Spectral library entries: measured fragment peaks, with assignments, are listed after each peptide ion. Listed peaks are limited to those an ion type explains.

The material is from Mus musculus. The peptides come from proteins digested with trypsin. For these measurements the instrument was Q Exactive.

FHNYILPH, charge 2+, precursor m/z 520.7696
MZ:110.072 RelativeIntensity:100 id:Imm-H;
MZ:120.081 RelativeIntensity:93 id:Imm-F;
MZ:136.076 RelativeIntensity:13 id:Imm-Y;
MZ:156.077 RelativeIntensity:34 id:y1;
MZ:235.119 RelativeIntensity:25 id:y2-H2O;
MZ:253.130 RelativeIntensity:59 id:y2;
MZ:257.142 RelativeIntensity:12 id:a2;
MZ:285.135 RelativeIntensity:39 id:b2;
MZ:391.198 RelativeIntensity:8 id:internal-NYI;
MZ:447.235 RelativeIntensity:17 id:y7++;
MZ:562.242 RelativeIntensity:7 id:b4
Confidence: confident